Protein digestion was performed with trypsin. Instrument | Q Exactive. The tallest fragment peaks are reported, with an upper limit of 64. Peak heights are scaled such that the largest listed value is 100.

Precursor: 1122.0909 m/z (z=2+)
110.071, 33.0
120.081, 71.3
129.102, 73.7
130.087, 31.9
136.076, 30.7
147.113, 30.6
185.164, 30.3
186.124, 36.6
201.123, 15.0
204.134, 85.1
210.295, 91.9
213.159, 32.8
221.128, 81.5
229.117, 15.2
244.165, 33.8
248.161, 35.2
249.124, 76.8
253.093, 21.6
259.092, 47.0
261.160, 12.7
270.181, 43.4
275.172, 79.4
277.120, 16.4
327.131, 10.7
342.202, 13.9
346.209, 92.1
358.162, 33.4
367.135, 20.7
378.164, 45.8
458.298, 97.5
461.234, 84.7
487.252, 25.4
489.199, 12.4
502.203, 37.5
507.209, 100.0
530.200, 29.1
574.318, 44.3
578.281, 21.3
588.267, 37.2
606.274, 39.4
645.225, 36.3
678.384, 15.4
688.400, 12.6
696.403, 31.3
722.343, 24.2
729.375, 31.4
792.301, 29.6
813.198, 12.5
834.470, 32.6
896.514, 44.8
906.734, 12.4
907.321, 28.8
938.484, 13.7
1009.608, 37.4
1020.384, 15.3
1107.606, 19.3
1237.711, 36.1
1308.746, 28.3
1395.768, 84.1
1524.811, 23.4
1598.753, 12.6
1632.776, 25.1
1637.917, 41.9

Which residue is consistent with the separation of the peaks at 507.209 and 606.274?
The spacing comes out at 99.065. That corresponds to valine (V), residue mass 99.068.

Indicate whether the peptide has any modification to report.
No reportable modification.

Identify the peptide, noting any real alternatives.
* TFEEVLESADIITVHTPLTK - 99%

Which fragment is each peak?
m/z 147.113: y1 +K
m/z 248.161: y2 +T
m/z 458.298: y4 +PL
m/z 696.403: y6 +HT
m/z 896.514: y8 +TV
m/z 1009.608: y9 +I
m/z 1237.711: y11 +DI
m/z 1308.746: y12 +A
m/z 1395.768: y13 +S
m/z 1524.811: y14 +E
m/z 1637.917: y15 +L
m/z 249.124: b2 +TF
m/z 378.164: b3 +E
m/z 507.209: b4 +E
m/z 606.274: b5 +V
m/z 129.102: y1-H2O
m/z 130.087: y1-NH3
m/z 678.384: y6-H2O
m/z 489.199: b4-H2O
m/z 588.267: b5-H2O
m/z 221.128: a2
m/z 578.281: a5
m/z 185.164: int VL-CO
m/z 201.123: int TV
m/z 213.159: int VL
m/z 229.117: int EV
m/z 259.092: int EE
m/z 277.120: int FE
m/z 342.202: int EVL
m/z 358.162: int EEV
m/z 110.071: immonium H
m/z 120.081: immonium F

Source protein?
D-3-phosphoglycerate dehydrogenase (serA, P35136), residues 185 to 204.